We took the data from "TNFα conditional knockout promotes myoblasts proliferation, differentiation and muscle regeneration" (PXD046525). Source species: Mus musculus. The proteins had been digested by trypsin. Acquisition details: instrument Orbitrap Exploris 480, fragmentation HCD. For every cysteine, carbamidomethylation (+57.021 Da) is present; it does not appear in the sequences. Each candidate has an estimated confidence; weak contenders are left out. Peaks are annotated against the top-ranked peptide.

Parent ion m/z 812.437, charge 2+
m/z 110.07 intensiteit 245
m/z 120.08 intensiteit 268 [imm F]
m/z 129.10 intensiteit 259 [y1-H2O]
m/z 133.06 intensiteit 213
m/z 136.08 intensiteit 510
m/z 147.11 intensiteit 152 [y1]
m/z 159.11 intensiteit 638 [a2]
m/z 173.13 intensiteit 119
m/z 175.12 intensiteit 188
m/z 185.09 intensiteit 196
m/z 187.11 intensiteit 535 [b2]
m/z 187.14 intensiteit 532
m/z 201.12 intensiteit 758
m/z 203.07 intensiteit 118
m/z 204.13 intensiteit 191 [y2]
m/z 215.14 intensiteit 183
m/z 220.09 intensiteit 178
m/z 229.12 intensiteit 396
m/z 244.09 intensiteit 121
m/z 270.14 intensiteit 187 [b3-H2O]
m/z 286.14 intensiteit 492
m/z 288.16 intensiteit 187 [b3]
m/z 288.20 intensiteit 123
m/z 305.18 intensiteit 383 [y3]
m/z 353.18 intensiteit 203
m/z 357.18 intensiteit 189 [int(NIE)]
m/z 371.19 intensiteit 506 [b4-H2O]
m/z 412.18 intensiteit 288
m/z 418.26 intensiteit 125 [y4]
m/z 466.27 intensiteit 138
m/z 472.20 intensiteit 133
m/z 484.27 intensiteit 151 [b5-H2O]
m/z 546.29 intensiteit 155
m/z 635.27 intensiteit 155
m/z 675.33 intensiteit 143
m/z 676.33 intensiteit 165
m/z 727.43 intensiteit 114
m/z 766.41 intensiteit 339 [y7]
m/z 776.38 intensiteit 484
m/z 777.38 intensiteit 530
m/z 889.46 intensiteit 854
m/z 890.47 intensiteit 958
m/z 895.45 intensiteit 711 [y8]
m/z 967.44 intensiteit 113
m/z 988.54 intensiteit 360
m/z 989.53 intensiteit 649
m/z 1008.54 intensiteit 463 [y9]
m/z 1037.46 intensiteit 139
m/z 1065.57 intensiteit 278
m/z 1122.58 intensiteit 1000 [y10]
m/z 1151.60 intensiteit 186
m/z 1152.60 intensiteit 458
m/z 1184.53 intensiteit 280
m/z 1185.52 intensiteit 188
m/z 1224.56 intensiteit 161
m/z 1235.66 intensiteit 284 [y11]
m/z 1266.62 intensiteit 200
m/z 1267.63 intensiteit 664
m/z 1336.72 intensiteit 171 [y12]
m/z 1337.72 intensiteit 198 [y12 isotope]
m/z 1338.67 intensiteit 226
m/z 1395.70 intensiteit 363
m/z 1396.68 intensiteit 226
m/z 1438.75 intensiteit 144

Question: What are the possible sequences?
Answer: SVTTLNIESNFITGK
Estimated confidence: very strong